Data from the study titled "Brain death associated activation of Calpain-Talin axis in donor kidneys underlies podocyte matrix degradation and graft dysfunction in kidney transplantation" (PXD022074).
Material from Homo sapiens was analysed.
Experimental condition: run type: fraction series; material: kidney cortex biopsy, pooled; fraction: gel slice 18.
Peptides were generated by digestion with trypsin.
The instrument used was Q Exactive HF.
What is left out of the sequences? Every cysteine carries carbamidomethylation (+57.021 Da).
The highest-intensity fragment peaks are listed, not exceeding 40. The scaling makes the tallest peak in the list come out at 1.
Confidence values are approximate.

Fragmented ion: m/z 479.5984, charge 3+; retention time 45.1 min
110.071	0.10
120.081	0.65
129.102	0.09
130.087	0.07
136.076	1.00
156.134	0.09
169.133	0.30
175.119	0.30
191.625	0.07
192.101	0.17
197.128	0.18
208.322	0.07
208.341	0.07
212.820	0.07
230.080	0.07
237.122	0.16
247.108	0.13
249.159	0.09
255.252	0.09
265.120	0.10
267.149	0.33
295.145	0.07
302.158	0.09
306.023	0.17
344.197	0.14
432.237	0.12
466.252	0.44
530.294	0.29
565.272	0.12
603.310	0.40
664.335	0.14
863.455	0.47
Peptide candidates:
1. YTLPVFLHGPHR | 99%
Modified residues: none | Chemical formula: C69H101N19O15 | Cleavages seen: 6 of 11 | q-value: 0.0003 | Protein match: Mitochondrial coenzyme A diphosphatase NUDT8 (NUDT8, Q8WV74) | Residues: 166-177 | Protein's organism: Homo sapiens | Observed mass: 1435.773 Da | Stretches of unproven order: Y1-T2, P4-V5, F6-L7, G9-H11
Ion assignments:
imm. H: 110.071
imm. F: 120.081
imm. Y: 136.076
internal PV-28: 169.133
y1: 175.119
internal PV: 197.128
a2: 237.122
b2-18: 247.108
b2: 265.120
y5^2: 302.158
internal PVF: 344.197
y7^2: 432.237
y4: 466.252
y9^2: 530.294
y5: 603.310
y7: 863.455